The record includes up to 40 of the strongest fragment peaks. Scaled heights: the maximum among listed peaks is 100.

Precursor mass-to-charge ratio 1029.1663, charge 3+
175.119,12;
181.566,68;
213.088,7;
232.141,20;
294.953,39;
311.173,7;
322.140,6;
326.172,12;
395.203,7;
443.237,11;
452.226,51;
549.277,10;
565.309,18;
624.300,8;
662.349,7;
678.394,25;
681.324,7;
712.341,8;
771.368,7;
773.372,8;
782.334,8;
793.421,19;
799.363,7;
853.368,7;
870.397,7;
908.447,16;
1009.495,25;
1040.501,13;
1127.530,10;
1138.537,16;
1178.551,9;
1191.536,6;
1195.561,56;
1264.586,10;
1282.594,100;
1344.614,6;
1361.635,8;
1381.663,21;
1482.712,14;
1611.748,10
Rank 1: GLNNGENVAK(+43.01)SYALETVSGETDDLIGYGR
Certainty: probable, 85%
PTMs: carbamylation on K10 | Monoisotopic mass: 3084.4636 Da | Intensity explained: 65% | Backbone bonds with an ion: 17 of 28 | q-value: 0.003 | Protein match: NGG1-interacting factor 3 (NIF3, P53081) | Residues: 133-161 | Neutral mass: 3084.477 Da | Stretches of unproven order: G1-K10, S11-A13
Ion assignments:
175.12  y1
232.14  y2
322.14  int(SYA)
395.20  y3
452.23  y4
565.31  y5
678.39  y6
681.32  b13^2
793.42  y7
908.45  y8
1009.50  y9
1040.50  b10
1138.54  y10
1195.56  y11
1264.59  y12-H2O
1282.59  y12
1344.61  b13-NH3
1361.64  b13
1381.66  y13
1482.71  y14
1611.75  y15

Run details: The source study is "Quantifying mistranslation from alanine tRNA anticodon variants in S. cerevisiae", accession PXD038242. Species sampled: Saccharomyces cerevisiae. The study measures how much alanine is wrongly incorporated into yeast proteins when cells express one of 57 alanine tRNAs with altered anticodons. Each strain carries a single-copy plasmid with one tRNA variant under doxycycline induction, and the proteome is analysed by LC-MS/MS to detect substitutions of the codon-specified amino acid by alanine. The sample: material: cells; medium: medium lacking leucine and uracil. Digestion protease: trypsin. Mass spectrometer: Orbitrap Eclipse. Fragmentation method: HCD.